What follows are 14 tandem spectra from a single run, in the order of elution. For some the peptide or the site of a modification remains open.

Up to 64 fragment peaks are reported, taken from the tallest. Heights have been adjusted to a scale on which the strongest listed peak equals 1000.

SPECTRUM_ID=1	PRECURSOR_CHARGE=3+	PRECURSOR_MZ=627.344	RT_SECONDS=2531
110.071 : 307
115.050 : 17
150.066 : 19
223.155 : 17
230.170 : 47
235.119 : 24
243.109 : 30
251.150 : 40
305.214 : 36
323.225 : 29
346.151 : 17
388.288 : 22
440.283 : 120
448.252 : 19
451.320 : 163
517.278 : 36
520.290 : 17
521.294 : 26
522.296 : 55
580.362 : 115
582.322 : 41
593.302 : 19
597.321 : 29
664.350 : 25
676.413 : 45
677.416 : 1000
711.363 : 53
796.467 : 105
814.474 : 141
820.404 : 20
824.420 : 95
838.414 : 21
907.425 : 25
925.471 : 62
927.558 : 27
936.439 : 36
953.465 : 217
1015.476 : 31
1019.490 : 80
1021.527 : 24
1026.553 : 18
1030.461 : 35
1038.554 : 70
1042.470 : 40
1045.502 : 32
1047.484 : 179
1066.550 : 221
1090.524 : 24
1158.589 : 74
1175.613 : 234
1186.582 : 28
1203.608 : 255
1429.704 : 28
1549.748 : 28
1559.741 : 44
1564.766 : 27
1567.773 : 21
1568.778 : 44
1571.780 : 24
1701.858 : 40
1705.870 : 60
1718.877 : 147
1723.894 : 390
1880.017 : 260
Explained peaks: 451.320 -> y1, 580.362 -> y2, 677.416 -> y3, 814.474 -> y4, 927.558 -> y5, 824.420 -> b5, 953.465 -> b6, 1066.550 -> b7, 1203.608 -> b8, 1429.704 -> b10, 796.467 -> y4-18, 520.290 -> y6-17^2, 936.439 -> b6-17, 1186.582 -> b8-17, 593.302 -> b8-18^2, 925.471 -> a6, 1038.554 -> a7, 1175.613 -> a8, 1880.017 -> p, 223.155 -> internal LH-28, 235.119 -> internal HP, 243.109 -> internal QN, 251.150 -> internal LH, 110.071 -> Imm-H, 305.214 -> tag ion
Assignment: (tmtpro)-GGQNYELHPEK(tmtpro) - 99%

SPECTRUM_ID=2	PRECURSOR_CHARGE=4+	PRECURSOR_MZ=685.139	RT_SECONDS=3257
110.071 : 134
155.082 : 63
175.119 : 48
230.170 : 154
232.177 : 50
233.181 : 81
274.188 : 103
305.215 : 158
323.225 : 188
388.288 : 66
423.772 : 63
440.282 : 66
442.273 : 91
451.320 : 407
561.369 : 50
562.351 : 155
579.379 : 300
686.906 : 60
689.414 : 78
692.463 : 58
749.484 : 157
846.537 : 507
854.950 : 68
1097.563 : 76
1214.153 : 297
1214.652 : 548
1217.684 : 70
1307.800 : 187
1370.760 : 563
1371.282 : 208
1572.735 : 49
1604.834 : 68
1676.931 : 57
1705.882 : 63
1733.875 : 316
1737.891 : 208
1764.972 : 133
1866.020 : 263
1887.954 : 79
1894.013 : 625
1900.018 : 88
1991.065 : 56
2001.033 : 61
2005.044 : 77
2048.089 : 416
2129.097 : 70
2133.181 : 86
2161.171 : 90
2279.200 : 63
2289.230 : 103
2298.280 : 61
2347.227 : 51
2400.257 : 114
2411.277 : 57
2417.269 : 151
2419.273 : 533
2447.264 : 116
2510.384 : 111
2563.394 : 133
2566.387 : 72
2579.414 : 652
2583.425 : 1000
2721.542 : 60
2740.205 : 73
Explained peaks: 451.320 -> y1, 579.379 -> y3, 692.463 -> y4, 749.484 -> y5, 846.537 -> y6, 423.772 -> y6^2, 561.369 -> y3-18, 562.351 -> y3-17, 305.215 -> tag ion
Assignment: (tmtpro)-TT(ph)GGAVPGPRTAPRSVPGIGAK(tmtpro) as its M+2 isotope - 20%; or (tmtpro)-T(ph)TGGAVPGPRTAPRSVPGIGAK(tmtpro) as its M+2 isotope - 20%; or (tmtpro)-TTGGAVPGPRTAPRS(ph)VPGIGAK(tmtpro) as its M+2 isotope - 15%

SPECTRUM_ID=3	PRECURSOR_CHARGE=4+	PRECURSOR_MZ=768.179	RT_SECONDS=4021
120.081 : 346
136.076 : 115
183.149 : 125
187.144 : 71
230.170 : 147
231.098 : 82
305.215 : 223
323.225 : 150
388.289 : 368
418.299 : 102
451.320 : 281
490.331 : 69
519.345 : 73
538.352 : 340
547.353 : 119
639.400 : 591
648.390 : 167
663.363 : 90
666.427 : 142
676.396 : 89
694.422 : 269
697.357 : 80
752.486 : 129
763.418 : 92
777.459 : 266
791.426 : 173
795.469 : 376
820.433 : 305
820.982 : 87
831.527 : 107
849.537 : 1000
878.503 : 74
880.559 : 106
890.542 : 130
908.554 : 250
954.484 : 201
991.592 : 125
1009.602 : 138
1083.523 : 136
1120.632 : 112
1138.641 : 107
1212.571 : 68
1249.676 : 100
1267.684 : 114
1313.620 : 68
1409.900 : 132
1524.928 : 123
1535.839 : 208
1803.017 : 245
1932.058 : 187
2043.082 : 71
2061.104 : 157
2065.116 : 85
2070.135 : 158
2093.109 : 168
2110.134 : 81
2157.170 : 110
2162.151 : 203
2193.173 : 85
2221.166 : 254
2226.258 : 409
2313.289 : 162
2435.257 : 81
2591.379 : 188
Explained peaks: 451.320 -> y1, 538.352 -> y2, 639.400 -> y3, 752.486 -> y4, 849.537 -> y5, 1409.900 -> y7, 1524.928 -> y8, 1803.017 -> y10, 1932.058 -> y11, 2061.104 -> y12, 2162.151 -> y13, 490.331 -> b2, 547.353 -> b3, 694.422 -> b4, 795.469 -> b5, 908.554 -> b6, 1009.602 -> b7, 1138.641 -> b8, 1267.684 -> b9, 2093.109 -> b13, 2221.166 -> b14, 831.527 -> y5-18, 2043.082 -> y12-18, 777.459 -> b5-18, 890.542 -> b6-18, 991.592 -> b7-18, 1120.632 -> b8-18, 1249.676 -> b9-18, 666.427 -> a4, 880.559 -> a6, 2065.116 -> a13, 2193.173 -> a14, 231.098 -> internal TE, 663.363 -> internal DDK(tmtpro), 676.396 -> internal DK(tmtpro)Q, 791.426 -> internal DDK(tmtpro)Q, 120.081 -> Imm-F, 136.076 -> Imm-Y, 305.215 -> tag ion
Assignment: K(tmtpro)GGFTLTEEYDDK(tmtpro)QPLTSK(tmtpro) - 50%; or (tmtpro)-KGGFTLTEEYDDK(tmtpro)QPLTSK(tmtpro) - 45%

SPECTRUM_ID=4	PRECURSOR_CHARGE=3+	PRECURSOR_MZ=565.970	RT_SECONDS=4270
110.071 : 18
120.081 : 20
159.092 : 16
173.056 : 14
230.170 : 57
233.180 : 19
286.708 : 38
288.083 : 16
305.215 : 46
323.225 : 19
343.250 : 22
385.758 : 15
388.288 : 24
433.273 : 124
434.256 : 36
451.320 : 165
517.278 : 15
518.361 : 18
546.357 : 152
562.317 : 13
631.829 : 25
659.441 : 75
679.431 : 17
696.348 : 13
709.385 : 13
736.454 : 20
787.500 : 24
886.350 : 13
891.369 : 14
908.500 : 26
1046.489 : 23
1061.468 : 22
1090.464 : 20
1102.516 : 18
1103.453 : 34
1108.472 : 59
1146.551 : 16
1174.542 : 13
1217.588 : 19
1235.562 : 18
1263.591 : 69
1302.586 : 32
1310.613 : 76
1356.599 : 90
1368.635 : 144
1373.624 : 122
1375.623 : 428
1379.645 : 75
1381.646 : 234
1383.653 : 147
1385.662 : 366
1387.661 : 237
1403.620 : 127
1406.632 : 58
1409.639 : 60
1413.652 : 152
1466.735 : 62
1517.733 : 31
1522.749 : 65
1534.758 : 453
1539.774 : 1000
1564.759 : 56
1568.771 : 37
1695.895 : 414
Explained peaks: 451.320 -> y1, 631.829 -> y7^2, 434.256 -> b1, 562.317 -> b2, 709.385 -> b3, 1046.489 -> b5, 1174.542 -> b6, 1146.551 -> a6, 1695.895 -> p, 120.081 -> Imm-F, 159.092 -> Imm-W, 305.215 -> tag ion
Assignment: (tmtpro)-EQFWEQAK(tmtpro) + a sodium ion in place of a proton (+21.982 Da) (site open) - 40%

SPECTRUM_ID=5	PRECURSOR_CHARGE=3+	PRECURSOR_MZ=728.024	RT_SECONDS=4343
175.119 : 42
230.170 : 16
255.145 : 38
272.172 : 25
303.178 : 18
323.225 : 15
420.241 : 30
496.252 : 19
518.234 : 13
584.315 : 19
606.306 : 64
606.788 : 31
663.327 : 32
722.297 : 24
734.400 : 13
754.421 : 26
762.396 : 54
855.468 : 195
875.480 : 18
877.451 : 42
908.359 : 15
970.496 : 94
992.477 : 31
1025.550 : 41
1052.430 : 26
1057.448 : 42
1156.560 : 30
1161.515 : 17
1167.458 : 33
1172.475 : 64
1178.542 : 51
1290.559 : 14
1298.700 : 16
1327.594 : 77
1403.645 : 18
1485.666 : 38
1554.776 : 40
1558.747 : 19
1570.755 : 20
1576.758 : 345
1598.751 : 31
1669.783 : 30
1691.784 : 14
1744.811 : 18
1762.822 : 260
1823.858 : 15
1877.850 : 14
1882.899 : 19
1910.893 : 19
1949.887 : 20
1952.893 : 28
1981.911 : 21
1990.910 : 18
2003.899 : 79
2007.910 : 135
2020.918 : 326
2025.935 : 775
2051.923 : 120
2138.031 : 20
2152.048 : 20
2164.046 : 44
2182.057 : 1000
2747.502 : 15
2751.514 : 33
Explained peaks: 175.119 -> y1, 272.172 -> y2, 584.315 -> y6, 754.421 -> y8, 855.468 -> y9, 970.496 -> y10, 1156.560 -> y12, 1576.758 -> y16, 1691.784 -> y17, 1762.822 -> y18, 420.241 -> b1, 606.306 -> b3, 663.327 -> b4, 762.396 -> b5, 875.480 -> b6, 1327.594 -> b10, 1485.666 -> b12, 1598.751 -> b13, 1669.783 -> b14, 1823.858 -> b16, 1910.893 -> b17, 255.145 -> y2-17, 496.252 -> y5-17, 1290.559 -> y13-17, 1403.645 -> y14-17, 1558.747 -> y16-18, 1744.811 -> y18-18, 734.400 -> a5, 1570.755 -> a13, 1882.899 -> a17, 2182.057 -> p
Assignment: (tmtpro)-DADGVLEADDTGIAPGSPR and a sodium ion in place of a proton (+21.982 Da), position not fixed by the fragments - 90%

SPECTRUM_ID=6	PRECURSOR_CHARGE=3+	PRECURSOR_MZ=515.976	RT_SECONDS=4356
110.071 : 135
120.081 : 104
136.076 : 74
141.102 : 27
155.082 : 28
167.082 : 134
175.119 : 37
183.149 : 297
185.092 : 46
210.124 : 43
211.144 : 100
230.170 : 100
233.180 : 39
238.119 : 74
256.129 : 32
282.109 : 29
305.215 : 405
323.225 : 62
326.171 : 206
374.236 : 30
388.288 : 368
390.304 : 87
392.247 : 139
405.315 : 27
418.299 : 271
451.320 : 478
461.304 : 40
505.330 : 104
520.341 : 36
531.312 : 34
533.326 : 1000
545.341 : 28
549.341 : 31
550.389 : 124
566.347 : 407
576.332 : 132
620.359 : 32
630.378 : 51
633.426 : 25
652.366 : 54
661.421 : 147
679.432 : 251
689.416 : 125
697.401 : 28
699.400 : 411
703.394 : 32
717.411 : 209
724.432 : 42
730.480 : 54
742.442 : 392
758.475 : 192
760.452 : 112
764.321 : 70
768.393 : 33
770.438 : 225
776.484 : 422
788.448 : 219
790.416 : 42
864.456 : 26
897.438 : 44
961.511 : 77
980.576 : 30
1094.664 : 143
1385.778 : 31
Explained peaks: -
Assignment: no peptide assigned

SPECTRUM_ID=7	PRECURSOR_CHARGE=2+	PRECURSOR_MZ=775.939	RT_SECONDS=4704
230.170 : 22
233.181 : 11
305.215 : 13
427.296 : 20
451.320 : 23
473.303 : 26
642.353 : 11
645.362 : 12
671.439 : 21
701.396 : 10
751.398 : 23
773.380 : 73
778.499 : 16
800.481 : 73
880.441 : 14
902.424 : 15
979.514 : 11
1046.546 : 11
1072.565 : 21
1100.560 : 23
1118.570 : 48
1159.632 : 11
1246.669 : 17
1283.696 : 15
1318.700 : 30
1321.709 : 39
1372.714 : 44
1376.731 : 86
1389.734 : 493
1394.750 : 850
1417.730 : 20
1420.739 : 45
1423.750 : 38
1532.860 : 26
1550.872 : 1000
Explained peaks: -
Assignment: none found

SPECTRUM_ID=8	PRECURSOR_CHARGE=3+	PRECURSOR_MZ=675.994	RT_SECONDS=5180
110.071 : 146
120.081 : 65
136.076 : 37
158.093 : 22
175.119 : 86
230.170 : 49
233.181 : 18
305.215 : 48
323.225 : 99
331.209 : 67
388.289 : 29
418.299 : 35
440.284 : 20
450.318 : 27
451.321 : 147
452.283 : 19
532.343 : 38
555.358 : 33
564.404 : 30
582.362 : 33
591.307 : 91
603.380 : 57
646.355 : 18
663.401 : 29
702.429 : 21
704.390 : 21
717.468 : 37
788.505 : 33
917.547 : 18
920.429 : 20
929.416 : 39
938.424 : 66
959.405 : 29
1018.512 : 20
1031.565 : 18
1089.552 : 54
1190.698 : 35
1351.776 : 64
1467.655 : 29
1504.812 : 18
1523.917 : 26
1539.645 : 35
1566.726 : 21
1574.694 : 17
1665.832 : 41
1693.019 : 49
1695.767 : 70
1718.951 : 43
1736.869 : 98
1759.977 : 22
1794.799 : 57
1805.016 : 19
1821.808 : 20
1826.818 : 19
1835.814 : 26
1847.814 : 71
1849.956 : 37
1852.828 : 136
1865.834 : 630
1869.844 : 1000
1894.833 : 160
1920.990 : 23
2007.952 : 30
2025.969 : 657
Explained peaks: 175.119 -> y1, 331.209 -> y3, 646.355 -> y6, 1574.694 -> y14, 452.283 -> b1, 1089.552 -> b7, 1467.655 -> b10, 1566.726 -> b11, 1695.767 -> b12, 158.093 -> y1-17, 2025.969 -> p, 120.081 -> Imm-F, 305.215 -> tag ion
Assignment: (tmtpro)-FTQSALDC(cam)MSVEVGR with a sodium ion in place of a proton (+21.982 Da); the site is not settled - 40%

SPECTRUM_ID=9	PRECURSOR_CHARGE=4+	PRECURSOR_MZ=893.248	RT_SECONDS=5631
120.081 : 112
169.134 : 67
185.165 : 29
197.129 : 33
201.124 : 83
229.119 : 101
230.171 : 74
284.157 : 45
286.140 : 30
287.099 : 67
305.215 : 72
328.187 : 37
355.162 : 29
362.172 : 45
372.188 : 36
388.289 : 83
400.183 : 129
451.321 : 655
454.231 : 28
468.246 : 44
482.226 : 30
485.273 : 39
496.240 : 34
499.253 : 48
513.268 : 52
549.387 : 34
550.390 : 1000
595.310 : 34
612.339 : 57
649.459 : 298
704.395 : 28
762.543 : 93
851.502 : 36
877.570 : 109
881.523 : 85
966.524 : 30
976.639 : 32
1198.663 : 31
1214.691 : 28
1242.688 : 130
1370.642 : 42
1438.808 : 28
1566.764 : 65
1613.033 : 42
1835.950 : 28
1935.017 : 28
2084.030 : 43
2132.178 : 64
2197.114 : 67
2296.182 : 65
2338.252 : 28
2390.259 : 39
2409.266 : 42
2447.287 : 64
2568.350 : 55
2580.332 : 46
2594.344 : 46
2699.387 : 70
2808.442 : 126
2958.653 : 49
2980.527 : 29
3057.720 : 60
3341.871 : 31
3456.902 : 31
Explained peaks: 451.321 -> y1, 550.390 -> y2, 649.459 -> y3, 762.543 -> y4, 877.570 -> y5, 976.639 -> y6, 1613.033 -> y9, 2132.178 -> y14, 2958.653 -> y21, 3057.720 -> y22, 3341.871 -> y25, 3456.902 -> y26, 229.119 -> b2, 286.140 -> b3, 400.183 -> b4, 513.268 -> b5, 612.339 -> b6, 881.523 -> b8, 1242.688 -> b11, 1438.808 -> b13, 2390.259 -> b19, 2447.287 -> b20, 2594.344 -> b21, 2808.442 -> b23, 496.240 -> b5-17, 595.310 -> b6-17, 201.124 -> a2, 372.188 -> a4, 485.273 -> a5, 1214.691 -> a11, 169.134 -> internal PV-28, 197.129 -> internal PV, 287.099 -> internal DGN, 328.187 -> internal VDL, 362.172 -> internal PYT, 120.081 -> Imm-F, 305.215 -> tag ion
Assignment: IDGNLVIRPYTPVSSDDDK(tmtpro)GFVDLVVK(tmtpro) - 99%

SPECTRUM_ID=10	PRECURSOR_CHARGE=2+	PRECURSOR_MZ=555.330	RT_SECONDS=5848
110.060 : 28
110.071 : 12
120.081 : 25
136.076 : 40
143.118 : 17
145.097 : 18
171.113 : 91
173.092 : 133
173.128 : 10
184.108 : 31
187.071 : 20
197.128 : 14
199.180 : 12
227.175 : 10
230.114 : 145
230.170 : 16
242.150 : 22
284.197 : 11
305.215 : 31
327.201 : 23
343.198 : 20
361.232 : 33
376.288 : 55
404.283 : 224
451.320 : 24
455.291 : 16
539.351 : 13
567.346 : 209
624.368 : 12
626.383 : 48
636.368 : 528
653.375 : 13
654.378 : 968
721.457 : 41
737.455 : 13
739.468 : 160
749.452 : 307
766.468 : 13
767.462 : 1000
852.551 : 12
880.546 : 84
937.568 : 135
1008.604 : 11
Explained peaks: 230.114 -> y2, 343.198 -> y3, 404.283 -> b1, 567.346 -> b2, 654.378 -> b3, 767.462 -> b4, 880.546 -> b5, 636.368 -> b3-18, 749.452 -> b4-18, 376.288 -> a1, 539.351 -> a2, 626.383 -> a3, 739.468 -> a4, 852.551 -> a5, 199.180 -> internal LL-28, 227.175 -> internal LL, 136.076 -> Imm-Y, 305.215 -> tag ion
Assignment: (tmtpro)-VYSLLNP - 95%

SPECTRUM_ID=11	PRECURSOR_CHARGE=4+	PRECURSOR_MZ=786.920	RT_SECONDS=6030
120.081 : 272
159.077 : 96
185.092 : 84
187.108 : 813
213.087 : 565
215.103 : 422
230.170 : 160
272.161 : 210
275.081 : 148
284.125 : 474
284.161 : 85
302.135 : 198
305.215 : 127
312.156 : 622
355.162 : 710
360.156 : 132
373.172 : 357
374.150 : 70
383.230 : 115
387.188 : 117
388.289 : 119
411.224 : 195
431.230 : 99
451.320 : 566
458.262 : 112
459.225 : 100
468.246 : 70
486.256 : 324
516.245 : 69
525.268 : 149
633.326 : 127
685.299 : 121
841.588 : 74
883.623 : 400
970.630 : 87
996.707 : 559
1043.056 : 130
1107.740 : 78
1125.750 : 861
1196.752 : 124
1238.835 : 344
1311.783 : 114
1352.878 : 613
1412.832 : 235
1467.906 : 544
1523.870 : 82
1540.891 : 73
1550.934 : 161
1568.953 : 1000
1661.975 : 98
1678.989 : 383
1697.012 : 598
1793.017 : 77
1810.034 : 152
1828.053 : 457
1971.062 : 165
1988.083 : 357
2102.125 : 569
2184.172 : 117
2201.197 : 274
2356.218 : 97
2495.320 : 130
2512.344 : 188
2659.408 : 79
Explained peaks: 451.320 -> y1, 883.623 -> y2, 996.707 -> y3, 1125.750 -> y4, 1238.835 -> y5, 1352.878 -> y6, 1467.906 -> y7, 1568.953 -> y8, 1697.012 -> y9, 1828.053 -> y10, 1988.083 -> y11, 2102.125 -> y12, 2201.197 -> y13, 2512.344 -> y16, 2659.408 -> y17, 215.103 -> b2, 302.135 -> b3, 373.172 -> b4, 486.256 -> b5, 633.326 -> b6, 1107.740 -> y4-18, 1550.934 -> y8-18, 1678.989 -> y9-18, 1810.034 -> y10-18, 1971.062 -> y11-17, 1043.056 -> y12-17^2, 2184.172 -> y13-17, 2495.320 -> y16-17, 284.125 -> b3-18, 355.162 -> b4-18, 468.246 -> b5-18, 187.108 -> a2, 458.262 -> a5, 159.077 -> internal SA, 185.092 -> internal PD-28, 213.087 -> internal PD, 272.161 -> internal SAL, 275.081 -> internal NC(cam), 312.156 -> internal PDV, 360.156 -> internal FPD, 374.150 -> internal VNC(cam), 411.224 -> internal PDVV, 459.225 -> internal FPDV, 525.268 -> internal PDVVN, 685.299 -> internal PDVVNC(cam), 120.081 -> Imm-F, 305.215 -> tag ion
Assignment: DVSALFPDVVNC(cam)MQTDNLELK(tmtpro)K(tmtpro) - 99%

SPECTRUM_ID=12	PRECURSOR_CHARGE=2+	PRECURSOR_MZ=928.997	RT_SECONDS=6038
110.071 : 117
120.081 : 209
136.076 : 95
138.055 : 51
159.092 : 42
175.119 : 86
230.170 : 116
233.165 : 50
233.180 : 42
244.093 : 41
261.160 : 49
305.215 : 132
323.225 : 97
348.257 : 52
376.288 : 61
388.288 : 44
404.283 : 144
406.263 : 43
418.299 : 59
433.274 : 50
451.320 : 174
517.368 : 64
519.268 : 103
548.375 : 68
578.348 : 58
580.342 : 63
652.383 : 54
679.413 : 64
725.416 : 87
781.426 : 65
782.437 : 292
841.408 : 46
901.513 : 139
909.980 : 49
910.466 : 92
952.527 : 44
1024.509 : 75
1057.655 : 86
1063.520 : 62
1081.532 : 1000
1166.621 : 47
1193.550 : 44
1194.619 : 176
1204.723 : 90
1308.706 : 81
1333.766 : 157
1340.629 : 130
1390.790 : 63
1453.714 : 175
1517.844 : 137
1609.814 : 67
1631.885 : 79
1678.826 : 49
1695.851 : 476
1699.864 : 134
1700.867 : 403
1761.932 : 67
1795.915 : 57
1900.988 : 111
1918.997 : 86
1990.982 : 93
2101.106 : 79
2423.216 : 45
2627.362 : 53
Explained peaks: 175.119 -> y1, 1193.550 -> y9, 1340.629 -> y10, 1453.714 -> y11, 404.283 -> b1, 517.368 -> b2, 952.527 -> b5, 376.288 -> a1, 120.081 -> Imm-F, 305.215 -> tag ion
Assignment: (tmtpro)-VIFC(cam)QVC(cam)QLVMR - 80%

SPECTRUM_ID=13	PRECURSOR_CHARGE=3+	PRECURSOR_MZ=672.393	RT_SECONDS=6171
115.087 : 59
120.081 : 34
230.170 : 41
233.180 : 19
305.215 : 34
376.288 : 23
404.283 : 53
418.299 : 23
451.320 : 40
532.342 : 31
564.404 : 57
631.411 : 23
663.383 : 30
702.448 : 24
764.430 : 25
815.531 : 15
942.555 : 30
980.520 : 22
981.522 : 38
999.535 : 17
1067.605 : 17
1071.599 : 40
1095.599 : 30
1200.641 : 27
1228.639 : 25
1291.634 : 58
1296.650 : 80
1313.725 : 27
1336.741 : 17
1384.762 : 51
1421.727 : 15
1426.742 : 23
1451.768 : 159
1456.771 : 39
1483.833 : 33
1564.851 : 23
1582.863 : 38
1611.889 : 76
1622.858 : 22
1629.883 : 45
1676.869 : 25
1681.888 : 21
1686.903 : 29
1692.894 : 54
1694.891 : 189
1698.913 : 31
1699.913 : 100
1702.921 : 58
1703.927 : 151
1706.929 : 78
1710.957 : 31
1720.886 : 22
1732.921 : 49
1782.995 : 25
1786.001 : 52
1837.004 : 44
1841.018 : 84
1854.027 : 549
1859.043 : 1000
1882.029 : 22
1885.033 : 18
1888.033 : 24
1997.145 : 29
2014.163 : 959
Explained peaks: 451.320 -> y1, 564.404 -> y2, 1071.599 -> y6, 1200.641 -> y7, 1313.725 -> y8, 1384.762 -> y9, 1483.833 -> y10, 1611.889 -> y11, 404.283 -> b1, 532.342 -> b2, 631.411 -> b3, 702.448 -> b4, 815.531 -> b5, 1095.599 -> b7, 1336.741 -> b9, 1451.768 -> b10, 1564.851 -> b11, 376.288 -> a1, 1067.605 -> a7, 305.215 -> tag ion
Assignment: (tmtpro)-VQVALEELQDLK(tmtpro) plus a sodium ion in place of a proton (+21.982 Da), site not determined - 40%

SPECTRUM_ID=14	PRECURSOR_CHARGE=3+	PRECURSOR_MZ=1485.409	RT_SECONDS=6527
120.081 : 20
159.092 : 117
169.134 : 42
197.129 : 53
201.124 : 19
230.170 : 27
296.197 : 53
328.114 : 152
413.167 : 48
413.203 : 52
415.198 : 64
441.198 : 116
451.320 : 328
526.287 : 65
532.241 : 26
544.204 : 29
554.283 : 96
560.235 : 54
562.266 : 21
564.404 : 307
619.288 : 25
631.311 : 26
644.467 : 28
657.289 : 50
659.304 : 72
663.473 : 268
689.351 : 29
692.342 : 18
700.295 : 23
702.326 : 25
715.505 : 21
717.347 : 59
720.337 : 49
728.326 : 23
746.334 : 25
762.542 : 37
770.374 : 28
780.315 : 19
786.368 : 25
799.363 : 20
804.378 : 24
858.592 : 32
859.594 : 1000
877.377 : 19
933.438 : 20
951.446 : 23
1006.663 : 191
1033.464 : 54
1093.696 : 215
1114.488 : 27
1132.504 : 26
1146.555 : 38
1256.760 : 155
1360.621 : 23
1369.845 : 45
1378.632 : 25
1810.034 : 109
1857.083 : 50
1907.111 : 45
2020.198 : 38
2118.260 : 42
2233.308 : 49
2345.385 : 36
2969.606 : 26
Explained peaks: 451.320 -> y1, 564.404 -> y2, 663.473 -> y3, 762.542 -> y4, 859.594 -> y5, 1006.663 -> y6, 1093.696 -> y7, 1256.760 -> y8, 1369.845 -> y9, 1810.034 -> y13, 415.198 -> b3, 562.266 -> b4, 619.288 -> b5, 720.337 -> b6, 1132.504 -> b10, 1378.632 -> b12, 702.326 -> b6-18, 1114.488 -> b10-18, 1360.621 -> b12-18, 201.124 -> a2, 692.342 -> a6, 169.134 -> internal VP-28, 197.129 -> internal VP, 296.197 -> internal PVV, 328.114 -> internal PDD, 413.167 -> internal PEGE, 441.198 -> internal PDDL, 554.283 -> internal PDDLL, 560.235 -> internal PEGEF, 659.304 -> internal PEGEFV, 717.347 -> internal PDDLLY, 120.081 -> Imm-F, 159.092 -> Imm-W
Assignment: DIWFGTPEGEFVSMGVISDGNSYGVPDDLLYSFPVVIK(tmtpro) - 90%

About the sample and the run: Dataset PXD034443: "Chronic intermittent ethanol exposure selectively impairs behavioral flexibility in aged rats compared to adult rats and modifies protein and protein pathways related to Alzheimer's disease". Biological source: Rattus norvegicus. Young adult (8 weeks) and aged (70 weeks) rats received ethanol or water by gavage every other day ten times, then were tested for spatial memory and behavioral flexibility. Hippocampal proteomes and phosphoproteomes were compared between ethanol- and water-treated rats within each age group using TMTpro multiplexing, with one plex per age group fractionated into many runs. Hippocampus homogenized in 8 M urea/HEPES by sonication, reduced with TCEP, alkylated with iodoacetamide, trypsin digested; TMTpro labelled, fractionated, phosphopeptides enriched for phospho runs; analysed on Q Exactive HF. Recorded for this sample: material: hippocampus; time: young adult (8 weeks old at start); tmt mix: ethanol gavage and water gavage rats; fraction: 2. The protein sample was treated with trypsin for digestion. The measurements were made on Q Exactive HF.